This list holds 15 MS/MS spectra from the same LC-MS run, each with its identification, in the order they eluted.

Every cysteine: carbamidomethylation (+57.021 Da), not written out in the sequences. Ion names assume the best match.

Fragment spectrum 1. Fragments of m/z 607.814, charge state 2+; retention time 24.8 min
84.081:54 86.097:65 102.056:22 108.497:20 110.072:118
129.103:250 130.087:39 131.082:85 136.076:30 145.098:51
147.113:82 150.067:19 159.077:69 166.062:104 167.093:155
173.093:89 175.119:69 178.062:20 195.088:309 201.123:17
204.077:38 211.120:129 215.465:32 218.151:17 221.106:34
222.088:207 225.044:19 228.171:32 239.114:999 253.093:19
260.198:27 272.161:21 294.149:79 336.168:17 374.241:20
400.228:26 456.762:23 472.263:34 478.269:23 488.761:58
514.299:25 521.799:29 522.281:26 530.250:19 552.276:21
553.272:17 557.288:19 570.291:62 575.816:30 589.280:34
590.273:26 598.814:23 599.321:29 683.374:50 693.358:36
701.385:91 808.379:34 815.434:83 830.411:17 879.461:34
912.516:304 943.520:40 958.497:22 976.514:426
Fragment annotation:
147.113	y1
294.149	y2
478.269	y4
693.358	y6
879.461	y8
976.514	y9
488.761	y9++
557.288	y10++
239.114	b2
336.168	b3
129.103	y1-H2O
130.087	y1-NH3
912.516	y9-CH4SO
958.497	y9-H2O
456.762	y9-CH4SO++
221.106	b2-H2O
211.120	a2
575.816	prec-CH4SO++
598.814	prec-H2O++
570.291	PSVSQA internal
84.081	immonium K-NH3
86.097	immonium L/I
110.072	immonium H
599.321	prec-H2O++ isotope
Putative peptide: THPSVSQAIM[Oxidation]K (confident, 99%)
Share of listed intensity explained: 59%
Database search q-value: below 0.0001
Species: Ectocarpus siliculosus

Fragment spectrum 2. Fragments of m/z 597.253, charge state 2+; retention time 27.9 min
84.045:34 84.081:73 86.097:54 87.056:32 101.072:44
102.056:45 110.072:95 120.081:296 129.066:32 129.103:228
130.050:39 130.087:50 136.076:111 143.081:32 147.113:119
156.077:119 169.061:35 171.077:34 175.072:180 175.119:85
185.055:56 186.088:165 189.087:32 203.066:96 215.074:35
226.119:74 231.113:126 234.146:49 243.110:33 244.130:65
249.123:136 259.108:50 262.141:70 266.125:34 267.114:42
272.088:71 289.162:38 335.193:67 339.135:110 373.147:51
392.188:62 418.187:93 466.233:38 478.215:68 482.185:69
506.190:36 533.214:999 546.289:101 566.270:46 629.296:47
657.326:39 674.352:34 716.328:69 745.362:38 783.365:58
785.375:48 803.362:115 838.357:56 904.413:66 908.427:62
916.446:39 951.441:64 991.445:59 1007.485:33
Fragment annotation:
147.113	y1
234.146	y2
335.193	y3
466.233	y4
629.296	y5
716.328	y6
803.362	y7
904.413	y8
991.445	y9
203.066	b2
129.103	y1-H2O
130.087	y1-NH3
185.055	b2-H2O
272.088	b3-H2O
175.072	a2
84.081	immonium K-NH3
136.076	immonium Y
Putative peptide: DSSTSSYMTSK (confident, 99%)
Share of listed intensity explained: 27%
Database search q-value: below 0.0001
Species: Ectocarpus siliculosus

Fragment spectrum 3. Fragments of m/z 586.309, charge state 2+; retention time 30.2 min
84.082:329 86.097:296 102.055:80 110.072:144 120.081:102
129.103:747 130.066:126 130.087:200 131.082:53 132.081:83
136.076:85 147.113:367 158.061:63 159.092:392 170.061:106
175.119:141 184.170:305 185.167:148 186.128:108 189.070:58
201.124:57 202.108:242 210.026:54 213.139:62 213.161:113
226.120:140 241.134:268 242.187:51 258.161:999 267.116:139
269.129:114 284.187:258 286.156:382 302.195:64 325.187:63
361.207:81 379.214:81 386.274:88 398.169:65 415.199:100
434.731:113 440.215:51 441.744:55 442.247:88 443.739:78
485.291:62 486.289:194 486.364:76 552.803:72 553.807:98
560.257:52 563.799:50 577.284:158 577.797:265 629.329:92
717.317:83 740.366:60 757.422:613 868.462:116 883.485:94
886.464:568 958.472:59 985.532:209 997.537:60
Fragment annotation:
147.113	y1
757.422	y6
379.214	y6++
886.464	y7
443.739	y7++
985.532	y8
286.156	b2
415.199	b3
129.103	y1-H2O
130.087	y1-NH3
868.462	y7-H2O
434.731	y7-H2O++
258.161	a2
577.797	prec-NH3++
84.082	immonium K-NH3
102.055	immonium E
159.092	immonium W
Putative peptide: WVEPERVEK (confident, 99%)
Share of listed intensity explained: 53%
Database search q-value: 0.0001
Species: Ectocarpus siliculosus

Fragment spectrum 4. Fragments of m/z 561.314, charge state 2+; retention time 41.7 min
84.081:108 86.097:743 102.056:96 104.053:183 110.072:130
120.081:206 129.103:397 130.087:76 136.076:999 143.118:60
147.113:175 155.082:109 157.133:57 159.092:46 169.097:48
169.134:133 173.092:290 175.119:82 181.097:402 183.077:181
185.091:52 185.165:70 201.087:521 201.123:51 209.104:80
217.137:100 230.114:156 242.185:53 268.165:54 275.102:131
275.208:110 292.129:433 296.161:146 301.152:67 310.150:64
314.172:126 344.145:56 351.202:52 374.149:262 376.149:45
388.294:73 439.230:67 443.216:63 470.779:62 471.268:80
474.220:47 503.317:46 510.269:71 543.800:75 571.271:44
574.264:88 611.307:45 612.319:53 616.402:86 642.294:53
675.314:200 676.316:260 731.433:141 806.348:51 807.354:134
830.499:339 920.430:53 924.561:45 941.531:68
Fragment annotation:
147.113	y1
275.208	y2
388.294	y3
503.317	y4
616.402	y5
731.433	y6
830.499	y7
292.129	b2
129.103	y1-H2O
130.087	y1-NH3
941.531	y8-NH3
470.779	y8-H2O++
471.268	y8-NH3++
275.102	b2-NH3
344.145	DID internal
443.216	VDID internal
84.081	immonium K-NH3
86.097	immonium L/I
136.076	immonium Y
Putative peptide: YQVDIDLKK (confident, 99%)
Share of listed intensity explained: 45%
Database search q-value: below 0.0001
Species: Ectocarpus siliculosus

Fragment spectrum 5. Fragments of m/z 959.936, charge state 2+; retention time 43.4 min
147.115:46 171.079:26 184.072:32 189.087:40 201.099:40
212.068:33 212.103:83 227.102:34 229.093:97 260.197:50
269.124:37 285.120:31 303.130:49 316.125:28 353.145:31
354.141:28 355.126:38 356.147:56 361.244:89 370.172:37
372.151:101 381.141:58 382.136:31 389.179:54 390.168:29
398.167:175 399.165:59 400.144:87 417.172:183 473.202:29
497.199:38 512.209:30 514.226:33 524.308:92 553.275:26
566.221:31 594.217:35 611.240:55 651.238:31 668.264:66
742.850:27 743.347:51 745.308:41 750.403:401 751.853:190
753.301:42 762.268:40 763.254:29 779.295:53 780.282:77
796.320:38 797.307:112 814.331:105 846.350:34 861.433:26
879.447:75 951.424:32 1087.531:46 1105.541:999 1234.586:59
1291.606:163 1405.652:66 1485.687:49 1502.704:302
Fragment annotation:
147.115	y1
260.197	y2
361.244	y3
524.308	y4
750.403	y6
879.447	y7
1105.541	y9
553.275	y9++
1234.586	y10
1291.606	y11
1405.652	y12
1502.704	y13
751.853	y13++
189.087	b2
303.130	b3
417.172	b4
514.226	b5
814.331	b8
861.433	y7-H2O
1087.531	y9-H2O
1485.687	y13-NH3
742.850	y13-H2O++
743.347	y13-NH3++
171.079	b2-H2O
285.120	b3-H2O
399.165	b4-H2O
400.144	b4-NH3
497.199	b5-NH3
611.240	b6-NH3
668.264	b7-NH3
796.320	b8-H2O
797.307	b8-NH3
389.179	a4
951.424	prec-NH3++
201.099	NN-CO internal
212.103	NP internal
227.102	EP internal
229.093	NN internal
269.124	PNG internal
316.125	SNN internal
356.147	EPE internal
390.168	PEY internal
398.167	PNGE internal
745.308	PEEPEY internal
Putative peptide: TSNNPNGEPEEPEYTLK (confident, 99%)
Share of listed intensity explained: 84%
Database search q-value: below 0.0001
Species: Ectocarpus siliculosus

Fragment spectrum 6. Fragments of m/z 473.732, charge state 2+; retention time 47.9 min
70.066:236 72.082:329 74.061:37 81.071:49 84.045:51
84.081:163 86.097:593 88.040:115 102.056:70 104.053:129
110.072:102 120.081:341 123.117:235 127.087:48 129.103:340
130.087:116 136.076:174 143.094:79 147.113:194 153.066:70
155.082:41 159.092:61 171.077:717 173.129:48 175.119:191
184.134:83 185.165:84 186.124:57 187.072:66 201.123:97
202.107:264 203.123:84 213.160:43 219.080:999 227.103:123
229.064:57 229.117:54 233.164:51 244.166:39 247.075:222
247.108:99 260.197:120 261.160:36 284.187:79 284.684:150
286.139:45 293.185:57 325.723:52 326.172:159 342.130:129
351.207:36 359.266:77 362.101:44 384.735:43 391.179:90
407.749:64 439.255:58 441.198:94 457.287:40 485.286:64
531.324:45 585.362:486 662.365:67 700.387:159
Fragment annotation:
147.113	y1
260.197	y2
359.266	y3
585.362	y5
293.185	y5++
700.387	y6
247.075	b2
362.101	b3
129.103	y1-H2O
130.087	y1-NH3
229.064	b2-H2O
88.040	a1
219.080	a2
185.165	VL-CO internal
201.123	EV-CO internal
213.160	VL internal
227.103	PE internal
229.117	EV internal
326.172	PEV internal
342.130	DPE internal
439.255	PEVL internal
441.198	DPEV internal
70.066	immonium P
72.082	immonium V
84.045	immonium E-H2O
84.081	immonium K-NH3
86.097	immonium L/I
102.056	immonium E
104.053	immonium M
Putative peptide: DMDPEVLK (confident, 99%)
Share of listed intensity explained: 59%
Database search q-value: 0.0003
Species: Ectocarpus siliculosus

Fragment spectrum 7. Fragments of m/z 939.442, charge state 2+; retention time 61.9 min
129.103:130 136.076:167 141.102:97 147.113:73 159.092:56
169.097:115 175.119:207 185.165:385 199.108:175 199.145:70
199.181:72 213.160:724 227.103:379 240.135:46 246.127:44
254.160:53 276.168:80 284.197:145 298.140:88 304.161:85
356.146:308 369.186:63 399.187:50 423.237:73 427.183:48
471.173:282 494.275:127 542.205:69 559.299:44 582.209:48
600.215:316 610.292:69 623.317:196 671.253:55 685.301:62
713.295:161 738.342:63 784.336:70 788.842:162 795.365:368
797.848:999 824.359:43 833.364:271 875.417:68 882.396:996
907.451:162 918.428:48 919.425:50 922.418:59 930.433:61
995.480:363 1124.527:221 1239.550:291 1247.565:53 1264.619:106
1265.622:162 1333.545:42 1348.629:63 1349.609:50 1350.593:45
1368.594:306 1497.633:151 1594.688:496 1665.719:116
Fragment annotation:
175.119	y1
276.168	y2
423.237	y3
494.275	y4
623.317	y5
738.342	y6
795.365	y7
882.396	y8
995.480	y9
1124.527	y10
1239.550	y11
1368.594	y12
1497.633	y13
1594.688	y14
797.848	y14++
1665.719	y15
833.364	y15++
213.160	b2
284.197	b3
1350.593	y12-H2O
788.842	y14-H2O++
824.359	y15-H2O++
185.165	a2
930.433	prec-H2O++
141.102	AP-CO internal
169.097	AP internal
199.108	PE-CO internal
227.103	PE internal
298.140	APE internal
356.146	PEE internal
427.183	APEE internal
471.173	PEED internal
600.215	PEEDE internal
713.295	PEEDEI internal
Putative peptide: VLAPEEDEISGDEAFTR (confident, 99%)
Share of listed intensity explained: 80%
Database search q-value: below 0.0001
Species: Ectocarpus siliculosus

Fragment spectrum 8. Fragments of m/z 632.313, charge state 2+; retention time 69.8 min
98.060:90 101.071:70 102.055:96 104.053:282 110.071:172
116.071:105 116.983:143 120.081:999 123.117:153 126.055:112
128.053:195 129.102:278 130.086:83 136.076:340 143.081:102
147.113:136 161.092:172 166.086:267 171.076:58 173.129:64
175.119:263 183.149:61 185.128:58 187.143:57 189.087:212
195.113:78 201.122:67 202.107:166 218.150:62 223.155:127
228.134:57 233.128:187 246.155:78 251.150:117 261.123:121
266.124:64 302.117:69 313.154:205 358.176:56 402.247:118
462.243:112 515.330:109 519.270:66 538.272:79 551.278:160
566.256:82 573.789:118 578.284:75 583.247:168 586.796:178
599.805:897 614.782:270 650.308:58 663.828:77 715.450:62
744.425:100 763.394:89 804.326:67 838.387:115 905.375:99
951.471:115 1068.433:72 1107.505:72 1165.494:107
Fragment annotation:
166.086	y1
313.154	y2
538.272	y9++
189.087	b2
838.387	b8
951.471	b9
171.076	b2-H2O
302.117	b3-H2O
161.092	a2
462.243	PVHQ internal
101.071	immonium Q
104.053	immonium M
110.071	immonium H
120.081	immonium F
Putative peptide: STMGPVHQIFF (fairly confident, 90%)
Share of listed intensity explained: 31%
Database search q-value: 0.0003
Species: Ectocarpus siliculosus

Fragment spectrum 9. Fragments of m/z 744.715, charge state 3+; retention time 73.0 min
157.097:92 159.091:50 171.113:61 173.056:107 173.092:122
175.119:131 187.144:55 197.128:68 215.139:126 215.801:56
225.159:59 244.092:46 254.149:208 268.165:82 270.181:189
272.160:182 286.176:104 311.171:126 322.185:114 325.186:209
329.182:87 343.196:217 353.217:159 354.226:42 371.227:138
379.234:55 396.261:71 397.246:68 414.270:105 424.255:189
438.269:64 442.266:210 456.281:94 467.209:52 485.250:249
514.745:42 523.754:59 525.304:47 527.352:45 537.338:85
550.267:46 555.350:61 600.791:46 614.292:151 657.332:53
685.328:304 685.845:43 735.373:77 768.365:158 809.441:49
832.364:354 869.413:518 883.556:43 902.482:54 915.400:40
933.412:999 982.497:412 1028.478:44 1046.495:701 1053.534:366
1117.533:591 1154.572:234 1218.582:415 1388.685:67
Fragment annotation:
883.556	y8
809.441	y15++
902.482	y16++
173.056	b2
244.092	b3
832.364	b17++
159.091	immonium W
Putative peptide: DGAGGAWDAYNSALADKPILVK (fairly confident, 90%)
Share of listed intensity explained: 7%
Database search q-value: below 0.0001
Species: Ectocarpus siliculosus

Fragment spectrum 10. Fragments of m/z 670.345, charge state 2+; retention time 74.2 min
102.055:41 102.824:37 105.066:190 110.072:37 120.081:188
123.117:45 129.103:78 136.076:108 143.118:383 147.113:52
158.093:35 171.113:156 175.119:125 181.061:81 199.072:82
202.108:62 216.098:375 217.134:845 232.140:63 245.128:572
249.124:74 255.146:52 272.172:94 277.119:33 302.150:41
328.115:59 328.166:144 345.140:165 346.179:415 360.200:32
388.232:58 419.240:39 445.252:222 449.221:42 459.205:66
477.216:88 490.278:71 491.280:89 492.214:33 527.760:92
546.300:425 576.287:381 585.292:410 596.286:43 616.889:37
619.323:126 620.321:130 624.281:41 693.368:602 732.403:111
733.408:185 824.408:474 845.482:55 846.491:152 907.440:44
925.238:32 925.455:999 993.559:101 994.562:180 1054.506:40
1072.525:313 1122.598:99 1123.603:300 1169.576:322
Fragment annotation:
175.119	y1
232.140	y2
388.232	y4
445.252	y5
546.300	y6
693.368	y7
824.408	y8
925.455	y9
1072.525	y10
1169.576	y11
585.292	y11++
171.113	b2
158.093	y1-NH3
907.440	y9-H2O
1054.506	y10-H2O
527.760	y10-H2O++
576.287	y11-H2O++
143.118	a2
216.098	TGG internal
217.134	PF-CO internal
245.128	PF internal
249.124	FT internal
328.166	PFT-H2O internal
346.179	PFT internal
477.216	PFTM internal
624.281	PFTMF internal
120.081	immonium F
Putative peptide: AVPFTMFTGGVGR (confident, 99%)
Share of listed intensity explained: 71%
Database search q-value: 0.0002
Species: Ectocarpus siliculosus

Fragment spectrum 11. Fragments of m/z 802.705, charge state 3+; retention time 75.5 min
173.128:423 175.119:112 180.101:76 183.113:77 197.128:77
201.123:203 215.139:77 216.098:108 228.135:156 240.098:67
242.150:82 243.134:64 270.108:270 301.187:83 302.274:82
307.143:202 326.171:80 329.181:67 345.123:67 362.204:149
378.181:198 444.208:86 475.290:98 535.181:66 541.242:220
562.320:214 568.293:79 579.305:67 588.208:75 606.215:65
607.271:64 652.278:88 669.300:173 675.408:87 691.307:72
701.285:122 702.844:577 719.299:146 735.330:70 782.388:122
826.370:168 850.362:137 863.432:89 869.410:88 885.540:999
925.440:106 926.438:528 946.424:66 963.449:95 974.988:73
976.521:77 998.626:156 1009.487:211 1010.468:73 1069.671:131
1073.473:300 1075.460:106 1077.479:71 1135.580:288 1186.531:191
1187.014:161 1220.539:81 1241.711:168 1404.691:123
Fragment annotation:
307.143	y2
378.181	y3
541.242	y4
669.300	y5
782.388	y6
869.410	y7
926.438	y8
1073.473	y9
228.135	b2
329.181	b3
444.208	b4
607.271	b5
735.330	b6
850.362	b7
963.449	b8
1220.539	b10
652.278	y5-NH3
1075.460	b9-NH3
301.187	a3
Putative peptide: INTDYQDLEQLM[Oxidation]GSIQYACK (confident, 99%)
Share of listed intensity explained: 30%
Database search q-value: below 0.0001
Species: Ectocarpus siliculosus

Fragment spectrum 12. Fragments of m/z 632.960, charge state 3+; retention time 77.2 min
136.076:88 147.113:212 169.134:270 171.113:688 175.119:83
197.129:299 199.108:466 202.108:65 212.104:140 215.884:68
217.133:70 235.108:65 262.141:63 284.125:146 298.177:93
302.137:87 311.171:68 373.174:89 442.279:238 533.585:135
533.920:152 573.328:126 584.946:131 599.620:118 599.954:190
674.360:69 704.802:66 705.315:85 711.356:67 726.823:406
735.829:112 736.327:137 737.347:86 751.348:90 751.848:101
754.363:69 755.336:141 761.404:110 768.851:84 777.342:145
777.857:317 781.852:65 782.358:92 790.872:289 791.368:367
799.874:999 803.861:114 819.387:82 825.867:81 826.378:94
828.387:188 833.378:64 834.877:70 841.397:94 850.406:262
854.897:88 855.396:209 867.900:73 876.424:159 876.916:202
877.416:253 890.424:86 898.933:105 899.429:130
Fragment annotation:
175.119	y1
442.279	y4
573.328	y5
674.360	y6
761.404	y7
876.424	y8
302.137	b3
373.174	b4
704.802	y13-NH3++
284.125	b3-H2O
Putative peptide: DSVAVDFDTADSTMGPLR (fairly confident, 90%)
Share of listed intensity explained: 11%
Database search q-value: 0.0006
Species: Ectocarpus siliculosus

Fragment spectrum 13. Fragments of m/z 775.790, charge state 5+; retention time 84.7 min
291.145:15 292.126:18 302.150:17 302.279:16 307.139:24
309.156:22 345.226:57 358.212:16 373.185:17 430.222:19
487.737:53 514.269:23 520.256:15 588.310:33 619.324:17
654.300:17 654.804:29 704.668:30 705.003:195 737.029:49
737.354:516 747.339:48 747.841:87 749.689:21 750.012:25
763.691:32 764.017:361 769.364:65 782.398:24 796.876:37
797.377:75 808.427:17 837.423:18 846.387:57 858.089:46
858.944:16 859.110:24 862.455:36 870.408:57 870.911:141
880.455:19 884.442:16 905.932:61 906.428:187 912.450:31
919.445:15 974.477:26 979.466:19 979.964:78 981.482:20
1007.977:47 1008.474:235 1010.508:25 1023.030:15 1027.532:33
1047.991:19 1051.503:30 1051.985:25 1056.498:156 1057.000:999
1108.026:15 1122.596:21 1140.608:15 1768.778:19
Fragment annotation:
846.387	y7
974.477	y8
1051.503	y17++
1108.026	y18++
858.089	y21+++
912.450	y22+++
880.455	b8
1027.532	b9
514.269	b9++
1140.608	b10
1010.508	b25+++
430.222	y3-H2O
782.398	y7-CH4SO
862.455	b8-H2O
1122.596	b10-H2O
Putative peptide: ENVVRPANFIYPLFIHEEDFEVEIKPM[Oxidation]PGCLR (fairly confident, 90%)
Share of listed intensity explained: 9%
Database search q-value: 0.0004
Species: Ectocarpus siliculosus

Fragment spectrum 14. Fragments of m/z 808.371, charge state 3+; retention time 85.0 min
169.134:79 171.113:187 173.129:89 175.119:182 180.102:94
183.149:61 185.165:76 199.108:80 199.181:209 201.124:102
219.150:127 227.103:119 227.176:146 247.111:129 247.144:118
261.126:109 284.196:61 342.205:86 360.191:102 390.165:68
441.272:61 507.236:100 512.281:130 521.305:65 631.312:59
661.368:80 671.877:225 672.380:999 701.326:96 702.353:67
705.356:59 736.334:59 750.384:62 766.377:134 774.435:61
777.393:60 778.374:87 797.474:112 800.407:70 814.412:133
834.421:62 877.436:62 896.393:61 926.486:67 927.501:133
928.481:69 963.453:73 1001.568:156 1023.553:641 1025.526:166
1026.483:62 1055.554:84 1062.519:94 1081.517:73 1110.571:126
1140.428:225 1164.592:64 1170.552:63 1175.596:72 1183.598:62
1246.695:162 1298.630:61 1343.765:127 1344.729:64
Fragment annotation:
521.305	y4
926.486	y7
1023.553	y8
512.281	y8++
247.144	b2
736.334	b6
1140.428	b9
219.150	a2
Putative peptide: VFIM[Oxidation]DNCEDLM[Oxidation]PEYLQFVK (fairly confident, 90%)
Share of listed intensity explained: 18%
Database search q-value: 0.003
Species: Ectocarpus siliculosus

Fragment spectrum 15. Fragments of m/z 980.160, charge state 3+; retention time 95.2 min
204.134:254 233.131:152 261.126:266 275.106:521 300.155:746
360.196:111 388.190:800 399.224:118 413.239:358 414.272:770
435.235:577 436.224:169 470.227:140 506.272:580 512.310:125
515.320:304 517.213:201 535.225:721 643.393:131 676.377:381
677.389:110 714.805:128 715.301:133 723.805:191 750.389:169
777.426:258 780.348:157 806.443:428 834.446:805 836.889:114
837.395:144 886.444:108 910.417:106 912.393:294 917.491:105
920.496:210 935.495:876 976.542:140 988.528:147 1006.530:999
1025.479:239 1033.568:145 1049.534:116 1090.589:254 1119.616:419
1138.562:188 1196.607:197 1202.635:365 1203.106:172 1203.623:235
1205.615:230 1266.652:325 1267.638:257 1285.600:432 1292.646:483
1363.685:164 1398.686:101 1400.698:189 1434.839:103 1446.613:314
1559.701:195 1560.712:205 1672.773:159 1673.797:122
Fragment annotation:
204.134	y2
414.272	y4
515.320	y5
806.443	y7
976.542	y9
1033.568	y10
1090.589	y11
1205.615	y12
1292.646	y13
1363.685	y14
300.155	b3
413.239	b4
512.310	b5
Putative peptide: GEIIVDGESLFSLNTASDGGGIYQTPIGK (fairly confident, 90%)
Share of listed intensity explained: 24%
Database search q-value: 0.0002
Species: Ectocarpus siliculosus

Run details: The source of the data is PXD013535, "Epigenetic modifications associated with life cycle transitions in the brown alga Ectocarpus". Sample: Ectocarpus siliculosus. Sample conditions: strain: Ec32; material: histones from isolated nuclei; extract: acid-extracted histones, SDS-PAGE gel band, protease digest. Digest: trypsin. These are HCD spectra acquired on Q Exactive HF-X.